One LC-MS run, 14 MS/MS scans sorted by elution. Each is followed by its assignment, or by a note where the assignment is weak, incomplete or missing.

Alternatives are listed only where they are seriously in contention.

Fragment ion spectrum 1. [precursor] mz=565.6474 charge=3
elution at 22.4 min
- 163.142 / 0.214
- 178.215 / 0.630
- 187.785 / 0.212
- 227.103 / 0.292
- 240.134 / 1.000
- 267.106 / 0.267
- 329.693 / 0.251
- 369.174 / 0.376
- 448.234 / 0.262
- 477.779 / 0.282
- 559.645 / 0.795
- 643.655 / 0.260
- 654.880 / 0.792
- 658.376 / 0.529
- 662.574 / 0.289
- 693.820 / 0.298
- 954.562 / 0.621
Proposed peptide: EKEPEKPAKPLTAEK
Confidence: probable, 90%
Other possibilities: nothing close
Calculated mass: 1693.9251 Da
Mass error: -2.8 ppm
Intensity explained: 67%
Bonds covered: 3 of 14
Source protein: Stromal membrane-associated protein 1 (SMAP1, Q8IYB5)
Fragment annotation:
227.10,internal EP
240.13,b2-H2O
329.69,y6++
369.17,b3-H2O
477.78,y9++
559.65,precursor-H2O+++
654.88,y12++
658.38,y6
954.56,y9

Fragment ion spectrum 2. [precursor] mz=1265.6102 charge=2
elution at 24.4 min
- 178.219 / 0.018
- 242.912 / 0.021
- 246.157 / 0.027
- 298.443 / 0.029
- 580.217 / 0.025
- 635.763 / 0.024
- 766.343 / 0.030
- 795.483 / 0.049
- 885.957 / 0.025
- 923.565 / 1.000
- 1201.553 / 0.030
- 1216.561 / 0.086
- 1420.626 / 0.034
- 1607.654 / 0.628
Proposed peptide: QLEAEETAEFEDQSVILPPQEK
Confidence: uncertain, 60%
Other possibilities: nothing close
Fragment annotation:
923.57,y8
1607.65,b14

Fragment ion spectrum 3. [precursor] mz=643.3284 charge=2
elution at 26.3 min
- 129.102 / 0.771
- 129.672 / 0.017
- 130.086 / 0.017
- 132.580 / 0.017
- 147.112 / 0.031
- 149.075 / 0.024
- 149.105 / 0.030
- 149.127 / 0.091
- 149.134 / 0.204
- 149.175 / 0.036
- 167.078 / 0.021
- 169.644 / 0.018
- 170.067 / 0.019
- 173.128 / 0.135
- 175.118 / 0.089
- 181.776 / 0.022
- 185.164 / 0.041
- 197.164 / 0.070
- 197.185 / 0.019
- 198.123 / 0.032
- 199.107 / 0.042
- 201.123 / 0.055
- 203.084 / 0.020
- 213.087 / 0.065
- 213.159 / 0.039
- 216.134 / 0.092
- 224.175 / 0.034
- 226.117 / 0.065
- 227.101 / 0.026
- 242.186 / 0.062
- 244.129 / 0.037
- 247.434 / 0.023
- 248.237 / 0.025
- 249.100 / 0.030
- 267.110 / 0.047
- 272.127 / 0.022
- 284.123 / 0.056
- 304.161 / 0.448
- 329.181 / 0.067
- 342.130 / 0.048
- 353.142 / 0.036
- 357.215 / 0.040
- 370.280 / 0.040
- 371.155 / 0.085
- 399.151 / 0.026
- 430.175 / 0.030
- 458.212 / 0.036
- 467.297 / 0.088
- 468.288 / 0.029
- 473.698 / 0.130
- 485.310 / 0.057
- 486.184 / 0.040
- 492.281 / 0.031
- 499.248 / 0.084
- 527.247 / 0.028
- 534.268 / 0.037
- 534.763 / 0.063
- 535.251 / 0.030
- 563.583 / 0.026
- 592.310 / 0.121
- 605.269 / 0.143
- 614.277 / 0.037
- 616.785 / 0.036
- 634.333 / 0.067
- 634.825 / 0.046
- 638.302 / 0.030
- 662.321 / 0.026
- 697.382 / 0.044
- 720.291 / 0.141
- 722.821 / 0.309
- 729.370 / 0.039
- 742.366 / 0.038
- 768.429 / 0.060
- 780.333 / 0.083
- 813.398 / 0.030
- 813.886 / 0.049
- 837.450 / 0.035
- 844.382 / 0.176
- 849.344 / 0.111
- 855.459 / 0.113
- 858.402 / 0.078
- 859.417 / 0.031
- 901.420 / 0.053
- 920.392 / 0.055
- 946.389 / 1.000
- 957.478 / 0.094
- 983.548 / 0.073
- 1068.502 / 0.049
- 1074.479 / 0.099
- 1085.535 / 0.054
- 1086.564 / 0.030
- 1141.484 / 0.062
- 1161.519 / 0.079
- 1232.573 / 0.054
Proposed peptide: SIQVEHPAGGYK
Confidence: probable, 90%
Other possibilities: nothing close
Calculated mass: 1284.6463 Da
Mass error: -3.1 ppm
Intensity explained: 22%
Bonds covered: 6 of 11
Source protein: Retinoid isomerohydrolase (RPE65, Q16518)
Fragment annotation:
129.10,y1-H2O
130.09,y1-NH3
147.11,y1
173.13,a2
201.12,b2
329.18,b3
534.27,y10-H2O++
534.76,y10-NH3++
592.31,y6
729.37,y7
858.40,y8
957.48,y9
1068.50,y10-NH3
1085.54,y10

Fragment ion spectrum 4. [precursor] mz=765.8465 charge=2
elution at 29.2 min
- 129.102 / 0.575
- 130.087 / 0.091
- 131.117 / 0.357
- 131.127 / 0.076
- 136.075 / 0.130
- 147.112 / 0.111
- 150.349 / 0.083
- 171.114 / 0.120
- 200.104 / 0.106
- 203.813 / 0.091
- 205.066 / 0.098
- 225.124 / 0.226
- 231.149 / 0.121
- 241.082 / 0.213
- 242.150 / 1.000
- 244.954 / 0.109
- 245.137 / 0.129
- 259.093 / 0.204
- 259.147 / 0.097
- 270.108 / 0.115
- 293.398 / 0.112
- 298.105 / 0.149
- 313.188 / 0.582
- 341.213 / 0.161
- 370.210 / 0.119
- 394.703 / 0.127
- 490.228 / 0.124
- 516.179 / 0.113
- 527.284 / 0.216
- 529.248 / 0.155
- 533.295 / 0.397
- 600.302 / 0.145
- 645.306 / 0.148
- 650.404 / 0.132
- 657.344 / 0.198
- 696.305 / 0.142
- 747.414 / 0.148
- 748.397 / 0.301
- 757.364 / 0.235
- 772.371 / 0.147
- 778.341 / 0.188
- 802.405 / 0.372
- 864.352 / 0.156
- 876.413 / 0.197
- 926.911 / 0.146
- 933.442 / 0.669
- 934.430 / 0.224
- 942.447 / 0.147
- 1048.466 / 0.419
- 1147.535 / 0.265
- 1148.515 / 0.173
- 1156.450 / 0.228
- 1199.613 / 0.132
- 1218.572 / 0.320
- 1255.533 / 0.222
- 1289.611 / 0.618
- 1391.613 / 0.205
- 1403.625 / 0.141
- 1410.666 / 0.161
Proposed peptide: KFVEYC[Carbamidomethyl]DVNNDK
Confidence: probable, 90%
Other possibilities: nothing close
Calculated mass: 1529.6820 Da
Mass error: -2.3 ppm
Intensity explained: 13%
Bonds covered: 5 of 11
Source protein: SPARC-related modular calcium-binding protein 2 (SMOC2, Q9H3U7)
Fragment annotation:
129.10,y1-H2O
130.09,y1-NH3
136.08,Imm-Y
147.11,y1
259.15,b2-NH3
490.23,y4
864.35,y7
1156.45,y9
1255.53,y10
Likely co-fragmented peptide: LQAAVDGPMDKKEE (2+, m/z 765.88): b2 242.15, b3 313.19, y4 533.30, y7 876.41, y9 1048.47, y10 1147.54, y11 1218.57, y12 1289.61

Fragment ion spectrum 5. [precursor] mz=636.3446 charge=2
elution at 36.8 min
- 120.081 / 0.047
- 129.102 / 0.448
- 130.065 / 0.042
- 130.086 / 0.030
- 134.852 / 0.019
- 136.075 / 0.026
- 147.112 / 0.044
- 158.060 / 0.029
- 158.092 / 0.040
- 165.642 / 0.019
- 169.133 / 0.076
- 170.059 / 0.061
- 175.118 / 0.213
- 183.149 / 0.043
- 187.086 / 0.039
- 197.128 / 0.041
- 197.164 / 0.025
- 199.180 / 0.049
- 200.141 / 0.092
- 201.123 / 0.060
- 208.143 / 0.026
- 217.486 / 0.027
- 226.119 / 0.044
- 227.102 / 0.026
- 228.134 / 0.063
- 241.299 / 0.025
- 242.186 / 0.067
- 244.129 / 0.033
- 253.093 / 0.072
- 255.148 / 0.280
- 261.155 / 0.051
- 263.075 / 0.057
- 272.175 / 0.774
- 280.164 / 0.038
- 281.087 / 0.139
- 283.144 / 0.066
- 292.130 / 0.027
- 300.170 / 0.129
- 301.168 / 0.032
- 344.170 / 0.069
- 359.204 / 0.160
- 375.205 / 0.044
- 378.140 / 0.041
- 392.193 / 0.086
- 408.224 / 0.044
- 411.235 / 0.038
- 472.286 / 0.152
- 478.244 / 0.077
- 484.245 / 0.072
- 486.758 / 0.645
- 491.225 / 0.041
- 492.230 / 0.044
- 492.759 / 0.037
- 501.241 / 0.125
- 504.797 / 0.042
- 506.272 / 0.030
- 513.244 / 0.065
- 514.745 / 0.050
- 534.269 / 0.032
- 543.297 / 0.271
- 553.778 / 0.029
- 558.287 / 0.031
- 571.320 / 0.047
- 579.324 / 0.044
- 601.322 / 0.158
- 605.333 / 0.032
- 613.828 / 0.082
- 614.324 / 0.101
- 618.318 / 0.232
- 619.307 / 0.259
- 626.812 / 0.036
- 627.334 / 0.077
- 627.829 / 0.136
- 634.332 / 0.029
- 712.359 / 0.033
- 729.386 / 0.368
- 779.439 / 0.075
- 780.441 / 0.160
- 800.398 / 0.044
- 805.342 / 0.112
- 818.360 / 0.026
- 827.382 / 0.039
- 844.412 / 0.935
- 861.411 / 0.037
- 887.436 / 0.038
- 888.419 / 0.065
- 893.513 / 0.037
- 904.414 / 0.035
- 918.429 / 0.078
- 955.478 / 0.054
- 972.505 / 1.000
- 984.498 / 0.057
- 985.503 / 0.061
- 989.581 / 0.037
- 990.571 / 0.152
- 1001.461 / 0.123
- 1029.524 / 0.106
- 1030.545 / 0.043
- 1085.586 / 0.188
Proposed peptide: WLKEGQNQLR
Confidence: probable, 90%
Other possibilities: WLKDQELSPR - outside chance, 5%
More than one peptide fits the precursor and some of the fragments.
Calculated mass: 1270.6782 Da
Mass error: -2.8 ppm
Intensity explained: 46%
Bonds covered: 6 of 9
Source protein: Amyloid beta precursor protein binding family B member 1 (APBB1, O00213)
Fragment annotation under the best match:
158.09,y1-NH3
175.12,y1
272.18,a2
300.17,b2
411.24,b3-NH3
478.24,y8-NH3++
484.25,internal QNQL
486.76,y8++
543.30,y9++
614.32,b5
627.33,precursor-H2O++
627.83,precursor-NH3++
827.38,y7-NH3
844.41,y7
955.48,y8-NH3
972.51,y8
984.50,b8
985.50,b8 M+1
1085.59,y9

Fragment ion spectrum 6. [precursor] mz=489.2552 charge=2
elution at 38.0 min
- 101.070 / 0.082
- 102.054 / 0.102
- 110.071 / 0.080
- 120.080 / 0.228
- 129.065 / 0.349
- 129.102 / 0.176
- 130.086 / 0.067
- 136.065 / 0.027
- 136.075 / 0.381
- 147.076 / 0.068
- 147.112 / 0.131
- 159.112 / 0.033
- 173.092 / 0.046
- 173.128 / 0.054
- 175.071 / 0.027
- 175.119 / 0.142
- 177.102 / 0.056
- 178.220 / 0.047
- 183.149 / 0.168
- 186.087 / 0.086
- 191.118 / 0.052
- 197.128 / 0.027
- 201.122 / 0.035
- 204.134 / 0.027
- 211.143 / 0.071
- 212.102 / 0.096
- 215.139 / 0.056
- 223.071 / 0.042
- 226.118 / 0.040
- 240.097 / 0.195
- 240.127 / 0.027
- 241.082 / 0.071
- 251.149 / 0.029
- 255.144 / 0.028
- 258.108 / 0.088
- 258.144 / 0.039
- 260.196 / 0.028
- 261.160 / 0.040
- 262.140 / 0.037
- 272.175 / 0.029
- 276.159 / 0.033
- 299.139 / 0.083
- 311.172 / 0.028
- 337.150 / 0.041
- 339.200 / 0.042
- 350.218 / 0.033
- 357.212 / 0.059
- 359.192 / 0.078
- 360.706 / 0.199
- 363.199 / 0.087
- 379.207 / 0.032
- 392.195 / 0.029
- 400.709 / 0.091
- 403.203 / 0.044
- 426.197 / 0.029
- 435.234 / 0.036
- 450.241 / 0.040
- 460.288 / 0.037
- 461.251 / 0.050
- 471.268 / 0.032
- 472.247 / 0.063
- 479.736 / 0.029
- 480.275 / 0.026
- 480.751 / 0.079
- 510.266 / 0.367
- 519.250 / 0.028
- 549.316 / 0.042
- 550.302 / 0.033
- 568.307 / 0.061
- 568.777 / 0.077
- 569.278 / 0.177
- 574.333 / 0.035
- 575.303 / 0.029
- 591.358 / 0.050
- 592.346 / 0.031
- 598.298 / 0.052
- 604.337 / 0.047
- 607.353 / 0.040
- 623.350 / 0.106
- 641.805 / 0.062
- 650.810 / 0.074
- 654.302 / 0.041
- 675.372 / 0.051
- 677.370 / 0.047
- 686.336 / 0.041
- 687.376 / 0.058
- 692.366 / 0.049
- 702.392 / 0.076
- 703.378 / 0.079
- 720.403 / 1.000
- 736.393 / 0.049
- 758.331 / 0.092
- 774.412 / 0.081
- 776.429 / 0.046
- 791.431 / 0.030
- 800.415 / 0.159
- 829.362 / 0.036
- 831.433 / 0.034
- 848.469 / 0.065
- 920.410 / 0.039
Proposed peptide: EQPIFSTR
Confidence: secure, 99%
Other possibilities: nothing close
Calculated mass: 976.4978 Da
Mass error: -2.0 ppm
Intensity explained: 37%
Bonds covered: 6 of 7
Fragment annotation:
101.07,Imm-Q
102.05,a1
120.08,Imm-F
175.12,y1
240.10,b2-H2O
241.08,b2-NH3
258.11,b2
337.15,b3-H2O
339.20,internal QPI
360.71,y6++
363.20,y3
510.27,y4
623.35,y5
702.39,y6-H2O
703.38,y6-NH3
720.40,y6
831.43,y7-NH3
848.47,y7

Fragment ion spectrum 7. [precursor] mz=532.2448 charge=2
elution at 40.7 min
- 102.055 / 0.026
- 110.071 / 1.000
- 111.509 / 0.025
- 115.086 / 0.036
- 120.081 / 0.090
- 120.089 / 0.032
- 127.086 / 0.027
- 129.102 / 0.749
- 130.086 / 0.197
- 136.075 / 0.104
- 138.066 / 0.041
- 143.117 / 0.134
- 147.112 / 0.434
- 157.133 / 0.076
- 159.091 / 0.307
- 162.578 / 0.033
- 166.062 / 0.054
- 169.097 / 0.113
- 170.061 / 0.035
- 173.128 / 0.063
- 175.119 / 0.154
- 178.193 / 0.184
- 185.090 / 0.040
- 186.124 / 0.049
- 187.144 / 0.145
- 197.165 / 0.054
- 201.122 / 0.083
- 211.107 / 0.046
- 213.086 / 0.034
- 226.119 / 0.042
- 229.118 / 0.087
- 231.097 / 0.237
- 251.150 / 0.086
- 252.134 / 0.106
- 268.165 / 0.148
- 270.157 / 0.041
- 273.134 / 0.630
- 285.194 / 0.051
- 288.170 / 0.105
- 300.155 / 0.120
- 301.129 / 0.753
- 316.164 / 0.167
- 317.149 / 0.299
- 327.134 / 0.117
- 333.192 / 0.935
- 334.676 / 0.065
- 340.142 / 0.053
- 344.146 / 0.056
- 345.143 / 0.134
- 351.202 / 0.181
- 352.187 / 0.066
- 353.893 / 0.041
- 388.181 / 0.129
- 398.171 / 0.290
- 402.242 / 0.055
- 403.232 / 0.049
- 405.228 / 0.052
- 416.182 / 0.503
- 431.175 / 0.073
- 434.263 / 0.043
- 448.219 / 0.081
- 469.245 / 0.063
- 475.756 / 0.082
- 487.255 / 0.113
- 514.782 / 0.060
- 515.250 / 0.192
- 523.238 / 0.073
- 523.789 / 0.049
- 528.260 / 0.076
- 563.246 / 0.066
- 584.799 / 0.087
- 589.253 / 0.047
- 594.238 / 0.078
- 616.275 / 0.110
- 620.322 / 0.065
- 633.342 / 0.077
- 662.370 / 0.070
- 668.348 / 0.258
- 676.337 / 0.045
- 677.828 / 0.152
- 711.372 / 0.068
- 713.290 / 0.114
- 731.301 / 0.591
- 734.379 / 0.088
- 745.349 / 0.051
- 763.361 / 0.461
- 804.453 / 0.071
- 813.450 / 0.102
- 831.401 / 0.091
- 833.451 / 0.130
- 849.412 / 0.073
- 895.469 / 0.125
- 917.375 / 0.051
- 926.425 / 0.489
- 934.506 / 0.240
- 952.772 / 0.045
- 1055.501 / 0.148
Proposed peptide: HYSLDDWK
Confidence: secure, 99%
Other possibilities: nothing close
Calculated mass: 1062.4771 Da
Mass error: -1.9 ppm
Intensity explained: 52%
Bonds covered: 6 of 7
Source protein: GMP reductase 1 (GMPR, P36959)
Fragment annotation:
110.07,Imm-H
129.10,y1-H2O
130.09,y1-NH3
136.08,Imm-Y
147.11,y1
159.09,Imm-W
173.13,internal SL-CO
201.12,internal SL
229.12,internal LD
273.13,a2
301.13,b2
316.16,y2-NH3
333.19,y2
344.15,internal LDD
431.18,internal SLDD
448.22,y3
523.24,precursor-H2O++
563.25,y4
616.28,b5
713.29,b6-H2O
731.30,b6
745.35,y6-H2O
763.36,y6
917.38,b7
926.43,y7

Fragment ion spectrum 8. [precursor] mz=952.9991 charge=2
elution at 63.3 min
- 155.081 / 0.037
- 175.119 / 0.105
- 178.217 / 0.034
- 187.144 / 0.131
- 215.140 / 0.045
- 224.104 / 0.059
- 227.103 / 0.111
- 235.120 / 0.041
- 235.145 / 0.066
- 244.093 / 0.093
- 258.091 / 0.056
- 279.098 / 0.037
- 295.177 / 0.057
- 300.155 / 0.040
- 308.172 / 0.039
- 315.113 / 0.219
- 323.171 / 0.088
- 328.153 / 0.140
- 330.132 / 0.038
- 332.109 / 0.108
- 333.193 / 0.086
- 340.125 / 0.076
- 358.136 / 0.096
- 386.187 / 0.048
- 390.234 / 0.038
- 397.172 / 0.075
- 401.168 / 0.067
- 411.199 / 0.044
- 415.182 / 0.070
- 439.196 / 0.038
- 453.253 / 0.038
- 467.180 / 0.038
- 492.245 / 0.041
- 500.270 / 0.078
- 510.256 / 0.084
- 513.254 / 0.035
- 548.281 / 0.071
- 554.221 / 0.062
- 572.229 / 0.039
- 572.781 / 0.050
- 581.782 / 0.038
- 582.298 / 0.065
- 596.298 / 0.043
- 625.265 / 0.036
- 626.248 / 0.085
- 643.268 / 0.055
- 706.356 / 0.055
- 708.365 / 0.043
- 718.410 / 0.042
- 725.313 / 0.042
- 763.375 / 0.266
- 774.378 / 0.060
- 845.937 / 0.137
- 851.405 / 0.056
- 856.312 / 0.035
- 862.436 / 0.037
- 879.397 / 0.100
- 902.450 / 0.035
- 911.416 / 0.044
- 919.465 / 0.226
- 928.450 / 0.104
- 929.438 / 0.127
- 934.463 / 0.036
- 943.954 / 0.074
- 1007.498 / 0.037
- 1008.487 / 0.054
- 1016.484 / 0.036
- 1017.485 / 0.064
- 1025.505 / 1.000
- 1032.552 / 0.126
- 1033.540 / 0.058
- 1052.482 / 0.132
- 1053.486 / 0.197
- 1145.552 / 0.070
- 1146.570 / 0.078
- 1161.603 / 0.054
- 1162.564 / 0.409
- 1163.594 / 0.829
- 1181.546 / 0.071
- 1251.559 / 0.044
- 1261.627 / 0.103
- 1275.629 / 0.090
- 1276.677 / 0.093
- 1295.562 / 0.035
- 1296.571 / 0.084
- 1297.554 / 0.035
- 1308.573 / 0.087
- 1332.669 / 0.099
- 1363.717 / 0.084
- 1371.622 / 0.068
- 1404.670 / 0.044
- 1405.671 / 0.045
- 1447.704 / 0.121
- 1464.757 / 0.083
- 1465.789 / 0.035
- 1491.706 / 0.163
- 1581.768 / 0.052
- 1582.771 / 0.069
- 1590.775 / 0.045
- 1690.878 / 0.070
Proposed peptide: TLPETSLPNYATNLKDK
Confidence: probable, 90%
Other possibilities: nothing close
Calculated mass: 1903.9891 Da
Mass error: -2.9 ppm
Intensity explained: 18%
Bonds covered: 7 of 16
Source protein: Hyccin (HYCC1, Q9BYI3)
Fragment annotation:
187.14,a2
215.14,b2
390.23,y3
582.30,y10++
718.41,y6
845.94,y15++
1146.57,y10-NH3
1163.59,y10
1276.68,y11
1363.72,y12
1464.76,y13
1690.88,y15

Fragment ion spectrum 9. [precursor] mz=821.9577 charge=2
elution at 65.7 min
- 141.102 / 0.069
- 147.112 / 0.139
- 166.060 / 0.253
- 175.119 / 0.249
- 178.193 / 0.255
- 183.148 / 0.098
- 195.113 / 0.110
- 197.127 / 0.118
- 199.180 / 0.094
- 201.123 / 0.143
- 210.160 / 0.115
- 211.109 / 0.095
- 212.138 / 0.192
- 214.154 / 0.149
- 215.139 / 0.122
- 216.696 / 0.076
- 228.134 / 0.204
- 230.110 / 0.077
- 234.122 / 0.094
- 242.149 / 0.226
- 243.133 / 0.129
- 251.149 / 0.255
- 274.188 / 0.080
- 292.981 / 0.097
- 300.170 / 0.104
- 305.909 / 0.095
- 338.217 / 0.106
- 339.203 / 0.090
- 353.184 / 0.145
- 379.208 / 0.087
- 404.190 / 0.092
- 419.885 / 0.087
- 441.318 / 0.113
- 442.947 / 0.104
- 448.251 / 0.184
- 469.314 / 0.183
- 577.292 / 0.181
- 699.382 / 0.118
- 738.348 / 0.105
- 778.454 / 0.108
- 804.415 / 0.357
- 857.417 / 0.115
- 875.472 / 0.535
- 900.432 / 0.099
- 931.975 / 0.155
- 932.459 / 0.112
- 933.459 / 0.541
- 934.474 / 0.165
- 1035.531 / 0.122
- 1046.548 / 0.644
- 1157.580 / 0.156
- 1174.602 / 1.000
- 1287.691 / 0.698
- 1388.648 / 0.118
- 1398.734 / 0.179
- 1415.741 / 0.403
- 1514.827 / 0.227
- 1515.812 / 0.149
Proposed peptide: KVQIQLENLESSVR
Confidence: secure, 99%
Other possibilities: nothing close
Calculated mass: 1641.9050 Da
Mass error: -2.5 ppm
Intensity explained: 58%
Bonds covered: 11 of 13
Source protein: Plexin-B1 (PLXNB1, O43157)
Fragment annotation:
175.12,y1
210.16,b2-H2O
214.15,internal QI-CO
215.14,internal LE-CO
228.13,internal VQ
242.15,internal QI
243.13,internal LE
274.19,y2
338.22,b3-H2O
339.20,b3-NH3
441.32,a4
448.25,y4
469.31,b4
577.29,y5
699.38,y12-H2O++
804.42,y7
933.46,y8
1046.55,y9
1157.58,y10-NH3
1174.60,y10
1287.69,y11
1398.73,y12-NH3
1415.74,y12
1514.83,y13

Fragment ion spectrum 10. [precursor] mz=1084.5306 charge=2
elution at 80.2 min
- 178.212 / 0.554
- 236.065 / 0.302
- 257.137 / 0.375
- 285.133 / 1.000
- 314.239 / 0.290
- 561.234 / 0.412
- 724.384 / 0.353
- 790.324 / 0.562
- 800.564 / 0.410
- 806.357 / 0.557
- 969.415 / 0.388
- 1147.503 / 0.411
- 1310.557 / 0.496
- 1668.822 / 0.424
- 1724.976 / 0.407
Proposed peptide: HFTNPYC[Carbamidomethyl]NIYLNSVQVAK
Confidence: uncertain, 60%
Other possibilities: nothing close
Fragment annotation:
257.14,a2
285.13,b2
1147.50,b9
1310.56,b10
1668.82,y14

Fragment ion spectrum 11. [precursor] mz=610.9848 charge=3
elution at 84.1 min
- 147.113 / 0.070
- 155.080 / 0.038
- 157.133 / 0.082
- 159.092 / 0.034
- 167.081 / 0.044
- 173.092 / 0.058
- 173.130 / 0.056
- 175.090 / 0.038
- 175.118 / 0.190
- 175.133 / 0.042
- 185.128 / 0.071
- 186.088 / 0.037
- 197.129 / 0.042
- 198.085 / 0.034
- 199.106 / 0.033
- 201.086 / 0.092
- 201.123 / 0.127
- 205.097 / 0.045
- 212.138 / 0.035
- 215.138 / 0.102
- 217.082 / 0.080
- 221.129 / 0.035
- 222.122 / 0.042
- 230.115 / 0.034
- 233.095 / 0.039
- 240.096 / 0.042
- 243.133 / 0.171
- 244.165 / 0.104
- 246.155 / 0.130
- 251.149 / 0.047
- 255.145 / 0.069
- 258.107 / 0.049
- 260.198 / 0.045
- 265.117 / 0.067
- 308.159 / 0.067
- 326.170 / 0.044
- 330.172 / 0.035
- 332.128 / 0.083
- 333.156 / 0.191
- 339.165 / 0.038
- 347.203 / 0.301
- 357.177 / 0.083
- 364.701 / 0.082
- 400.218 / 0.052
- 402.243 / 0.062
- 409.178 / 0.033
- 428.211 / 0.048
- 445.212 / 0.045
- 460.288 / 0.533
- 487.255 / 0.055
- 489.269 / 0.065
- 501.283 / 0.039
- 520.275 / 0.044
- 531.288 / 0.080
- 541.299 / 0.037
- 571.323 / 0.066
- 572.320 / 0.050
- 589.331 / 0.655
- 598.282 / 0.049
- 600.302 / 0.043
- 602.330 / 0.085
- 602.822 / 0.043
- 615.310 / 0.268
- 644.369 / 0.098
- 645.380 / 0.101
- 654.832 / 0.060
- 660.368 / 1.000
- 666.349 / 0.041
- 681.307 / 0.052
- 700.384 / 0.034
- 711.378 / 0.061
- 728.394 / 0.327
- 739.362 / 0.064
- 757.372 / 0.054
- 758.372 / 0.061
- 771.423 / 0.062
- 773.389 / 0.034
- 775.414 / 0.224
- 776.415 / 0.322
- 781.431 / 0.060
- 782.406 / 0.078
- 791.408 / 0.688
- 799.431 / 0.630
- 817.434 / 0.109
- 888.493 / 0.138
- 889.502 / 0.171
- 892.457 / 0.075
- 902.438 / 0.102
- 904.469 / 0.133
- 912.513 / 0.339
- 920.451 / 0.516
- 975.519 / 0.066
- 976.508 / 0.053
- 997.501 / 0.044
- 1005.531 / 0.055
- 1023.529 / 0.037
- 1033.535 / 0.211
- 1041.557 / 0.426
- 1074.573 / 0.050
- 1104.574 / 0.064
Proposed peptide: VEQALSEVASSLQSSAPK
Confidence: probable, 90%
Other possibilities: nothing close
Calculated mass: 1829.9371 Da
Mass error: -2.5 ppm
Intensity explained: 15%
Bonds covered: 10 of 17
Source protein: Tetratricopeptide repeat protein 7B (TTC7B, Q86TV6)
Fragment annotation:
147.11,y1
201.12,a2
244.17,y2
339.17,b3-H2O
357.18,b3
400.22,y8-H2O++
428.21,b4
489.27,y5
541.30,b5
600.30,y6-NH3
739.36,b7-H2O
757.37,b7
799.43,y8-H2O
817.43,y8
904.47,y9
975.52,y10
997.50,b10-NH3
1074.57,y11
Likely co-fragmented peptide: KTQEQLALEMAELTAR (3+, m/z 611.32): y1 175.12, y2 246.16, y3 347.20, y4 460.29, y5 589.33, b5 615.31, y6 660.37, b6 728.39, y7 791.41, b8 912.51, y8 920.45, y9 1033.54, b9 1041.56, y10 1104.57

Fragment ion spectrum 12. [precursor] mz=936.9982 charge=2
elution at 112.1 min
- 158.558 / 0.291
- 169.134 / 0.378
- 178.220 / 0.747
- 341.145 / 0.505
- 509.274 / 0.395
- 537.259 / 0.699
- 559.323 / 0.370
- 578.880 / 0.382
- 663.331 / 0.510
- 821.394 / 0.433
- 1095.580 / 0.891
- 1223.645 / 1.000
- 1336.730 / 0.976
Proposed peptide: [Gln->pyro-Glu]-QTQPVLQSQVENLLHR
Confidence: probable, 90%
Other possibilities: nothing close
Calculated mass: 1871.9854 Da
Mass error: -1.9 ppm
Intensity explained: 59%
Bonds covered: 4 of 15
Source protein: Germinal-center associated nuclear protein (MCM3AP, O60318)
Fragment annotation:
341.15,b3
509.27,a5
537.26,b5
1095.58,y9
1223.65,y10
1336.73,y11

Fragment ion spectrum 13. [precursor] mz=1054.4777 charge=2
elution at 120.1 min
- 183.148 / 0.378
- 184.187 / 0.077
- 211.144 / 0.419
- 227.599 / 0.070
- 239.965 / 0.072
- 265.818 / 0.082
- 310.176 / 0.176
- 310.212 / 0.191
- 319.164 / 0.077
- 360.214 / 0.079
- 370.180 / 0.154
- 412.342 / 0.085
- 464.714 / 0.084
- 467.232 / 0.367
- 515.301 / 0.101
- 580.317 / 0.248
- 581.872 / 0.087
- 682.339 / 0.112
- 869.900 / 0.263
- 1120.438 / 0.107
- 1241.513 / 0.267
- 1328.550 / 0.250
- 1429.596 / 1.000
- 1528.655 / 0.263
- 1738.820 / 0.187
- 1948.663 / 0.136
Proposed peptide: ISHLEQC[Carbamidomethyl]FEELSNM[Oxidation]AAGR
Confidence: uncertain, 60%
Other possibilities: nothing close
Fragment annotation:
580.32,b5
1528.66,y13

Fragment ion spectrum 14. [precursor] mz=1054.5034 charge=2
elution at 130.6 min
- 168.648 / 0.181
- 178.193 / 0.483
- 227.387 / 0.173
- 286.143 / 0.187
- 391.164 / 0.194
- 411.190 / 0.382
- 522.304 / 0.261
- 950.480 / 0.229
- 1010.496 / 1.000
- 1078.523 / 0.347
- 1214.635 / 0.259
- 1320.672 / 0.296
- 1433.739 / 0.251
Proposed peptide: [Gln->pyro-Glu]-QIEGLDQSMLPQYC[Carbamidomethyl]TTIK
Confidence: uncertain, 60%
Other possibilities: nothing close
Fragment annotation:
411.19,b4
1010.50,y8

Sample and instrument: The sample is from Homo sapiens. Sample details: material: retinal pigment epithelium, organelle-enriched fraction; clinical group: no AMD (Minnesota Grading System stage 1). Digestion protease: trypsin. Instrument of acquisition: Orbitrap Fusion Lumos.